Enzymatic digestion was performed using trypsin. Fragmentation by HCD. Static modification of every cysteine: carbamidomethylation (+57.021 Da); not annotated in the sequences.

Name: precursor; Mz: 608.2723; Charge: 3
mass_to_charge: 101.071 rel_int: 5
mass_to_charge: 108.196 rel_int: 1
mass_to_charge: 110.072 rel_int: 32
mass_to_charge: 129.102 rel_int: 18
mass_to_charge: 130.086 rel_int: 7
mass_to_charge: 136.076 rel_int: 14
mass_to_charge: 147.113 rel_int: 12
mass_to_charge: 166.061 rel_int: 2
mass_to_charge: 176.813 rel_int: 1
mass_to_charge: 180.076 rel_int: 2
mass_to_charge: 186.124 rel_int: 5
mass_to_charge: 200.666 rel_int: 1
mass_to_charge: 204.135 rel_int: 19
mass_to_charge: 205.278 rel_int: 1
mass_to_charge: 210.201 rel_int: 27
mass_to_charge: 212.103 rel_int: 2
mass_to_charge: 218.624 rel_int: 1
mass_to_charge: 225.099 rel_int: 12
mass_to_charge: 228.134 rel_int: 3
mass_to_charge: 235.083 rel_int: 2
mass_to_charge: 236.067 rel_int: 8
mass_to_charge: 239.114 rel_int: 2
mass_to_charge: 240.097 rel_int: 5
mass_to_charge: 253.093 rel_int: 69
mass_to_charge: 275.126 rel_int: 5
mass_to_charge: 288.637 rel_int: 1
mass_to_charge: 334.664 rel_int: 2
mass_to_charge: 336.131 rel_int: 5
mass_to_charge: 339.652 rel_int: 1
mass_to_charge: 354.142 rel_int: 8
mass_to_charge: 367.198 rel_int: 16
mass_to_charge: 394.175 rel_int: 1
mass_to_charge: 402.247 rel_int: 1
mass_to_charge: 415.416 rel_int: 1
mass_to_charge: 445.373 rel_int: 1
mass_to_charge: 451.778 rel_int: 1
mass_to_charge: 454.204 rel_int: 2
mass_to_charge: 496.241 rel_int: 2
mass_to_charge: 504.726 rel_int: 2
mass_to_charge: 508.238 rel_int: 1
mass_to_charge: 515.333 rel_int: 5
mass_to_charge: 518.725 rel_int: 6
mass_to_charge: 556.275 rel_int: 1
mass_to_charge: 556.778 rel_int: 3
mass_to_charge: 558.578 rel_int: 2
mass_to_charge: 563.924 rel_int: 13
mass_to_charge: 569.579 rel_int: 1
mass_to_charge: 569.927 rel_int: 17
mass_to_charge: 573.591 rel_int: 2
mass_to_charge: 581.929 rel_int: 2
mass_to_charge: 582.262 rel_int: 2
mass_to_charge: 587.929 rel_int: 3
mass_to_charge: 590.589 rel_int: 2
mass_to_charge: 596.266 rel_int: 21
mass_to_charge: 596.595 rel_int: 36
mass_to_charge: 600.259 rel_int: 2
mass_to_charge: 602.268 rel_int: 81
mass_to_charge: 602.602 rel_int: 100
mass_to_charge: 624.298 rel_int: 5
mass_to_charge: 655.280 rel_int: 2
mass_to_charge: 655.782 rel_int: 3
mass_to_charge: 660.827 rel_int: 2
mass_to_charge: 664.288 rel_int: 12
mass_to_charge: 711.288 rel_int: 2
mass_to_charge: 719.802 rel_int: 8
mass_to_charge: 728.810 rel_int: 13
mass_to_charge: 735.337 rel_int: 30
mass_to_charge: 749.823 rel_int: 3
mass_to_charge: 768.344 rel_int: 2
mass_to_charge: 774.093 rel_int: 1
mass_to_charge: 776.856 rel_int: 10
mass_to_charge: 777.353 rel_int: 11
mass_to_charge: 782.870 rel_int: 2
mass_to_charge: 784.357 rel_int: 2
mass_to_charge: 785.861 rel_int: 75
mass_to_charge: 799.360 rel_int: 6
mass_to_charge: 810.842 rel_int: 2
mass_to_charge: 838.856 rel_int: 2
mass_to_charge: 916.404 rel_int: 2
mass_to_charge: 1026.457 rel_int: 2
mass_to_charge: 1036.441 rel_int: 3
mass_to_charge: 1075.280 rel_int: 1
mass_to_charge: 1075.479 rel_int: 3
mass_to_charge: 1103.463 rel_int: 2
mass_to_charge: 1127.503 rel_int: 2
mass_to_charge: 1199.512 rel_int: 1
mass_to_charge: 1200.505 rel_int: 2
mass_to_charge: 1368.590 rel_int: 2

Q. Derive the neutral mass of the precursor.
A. M = (m/z − 1.00728) × 3 = 1821.795 Da.

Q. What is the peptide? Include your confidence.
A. DHTGREPNEYQEYGK
Match confidence: 99%

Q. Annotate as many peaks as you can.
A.
101.071: imm Q
110.072: imm H
129.102: y1-H2O
130.086: y1-NH3
136.076: imm Y
147.113: y1
186.124: y2-H2O
204.135: y2
212.103: internal PN
225.099: a2
235.083: b2-H2O
239.114: internal HT
253.093: b2
336.131: b3-H2O
339.652: b6-H2O²⁺
354.142: b3
367.198: y3
454.204: b8²⁺
496.241: y4
518.725: b9²⁺
569.927: y14³⁺
600.259: b10²⁺
602.268: parent-H2O³⁺
602.602: parent-NH3³⁺
624.298: y5
655.280: b11-H2O²⁺
655.782: b11-H2O²⁺ isotope
664.288: b11²⁺
719.802: b12-H2O²⁺
728.810: b12²⁺
735.337: y12²⁺
776.856: y13-H2O²⁺
777.353: y13-NH3²⁺
785.861: y13²⁺
838.856: b14²⁺
916.404: y7
1036.441: b9
1127.503: y9
1199.512: b10
1200.505: b10 isotope